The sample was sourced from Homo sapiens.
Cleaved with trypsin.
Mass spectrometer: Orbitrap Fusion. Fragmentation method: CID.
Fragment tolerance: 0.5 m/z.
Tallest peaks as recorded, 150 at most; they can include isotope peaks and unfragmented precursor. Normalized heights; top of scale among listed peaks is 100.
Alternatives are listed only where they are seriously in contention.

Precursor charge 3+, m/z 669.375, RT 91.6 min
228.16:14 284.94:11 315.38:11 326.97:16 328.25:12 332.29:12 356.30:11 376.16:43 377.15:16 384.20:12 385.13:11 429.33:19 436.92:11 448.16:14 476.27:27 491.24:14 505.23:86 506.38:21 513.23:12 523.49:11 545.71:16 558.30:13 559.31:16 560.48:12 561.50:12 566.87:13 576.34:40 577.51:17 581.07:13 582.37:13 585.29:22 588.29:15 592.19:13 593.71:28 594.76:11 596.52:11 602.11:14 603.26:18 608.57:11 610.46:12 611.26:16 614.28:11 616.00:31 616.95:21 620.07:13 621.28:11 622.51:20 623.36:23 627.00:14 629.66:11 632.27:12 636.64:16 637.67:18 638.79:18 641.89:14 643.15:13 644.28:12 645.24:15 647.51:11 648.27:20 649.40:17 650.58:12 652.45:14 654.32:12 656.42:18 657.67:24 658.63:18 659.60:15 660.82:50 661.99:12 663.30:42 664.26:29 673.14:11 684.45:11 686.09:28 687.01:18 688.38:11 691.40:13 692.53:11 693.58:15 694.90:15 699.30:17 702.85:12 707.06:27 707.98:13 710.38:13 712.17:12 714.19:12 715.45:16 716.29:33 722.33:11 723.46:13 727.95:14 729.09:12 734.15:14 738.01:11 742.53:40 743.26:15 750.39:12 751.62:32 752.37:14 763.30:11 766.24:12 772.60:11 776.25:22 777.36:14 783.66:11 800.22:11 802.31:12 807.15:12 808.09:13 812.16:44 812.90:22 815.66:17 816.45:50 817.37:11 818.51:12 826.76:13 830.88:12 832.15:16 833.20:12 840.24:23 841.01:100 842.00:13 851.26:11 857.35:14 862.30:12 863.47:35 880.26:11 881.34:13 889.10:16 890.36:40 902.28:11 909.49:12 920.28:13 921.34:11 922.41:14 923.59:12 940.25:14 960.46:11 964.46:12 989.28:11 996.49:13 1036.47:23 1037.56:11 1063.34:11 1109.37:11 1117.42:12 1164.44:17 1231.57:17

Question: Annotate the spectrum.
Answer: 376.16 is y1, 505.23 is y2, 576.34 is y3, 663.30 is y4, 812.16 is y12++, 890.36 is y14++, 228.16 is b3, 384.20 is b5, 723.46 is b8, 1117.42 is b11, 616.00 is b12++, 716.29 is b14++, 751.62 is b15++, 742.53 is b15-H2O++, 559.31 is b11++ or y3-NH3, 377.15 is y1 iso1, 506.38 is y2 iso1, 577.51 is y3 iso1

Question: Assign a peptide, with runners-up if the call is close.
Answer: AGVVGPELHEQLLSAEK(+229.16)
Chance of being right: 99%
Also possible: none in contention

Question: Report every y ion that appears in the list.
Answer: y1, y2, y3, y4, y12 and y14.

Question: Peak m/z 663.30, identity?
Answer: Identity of m/z 663.30: y4 - the last 4 residues (SAEK), charge 1+.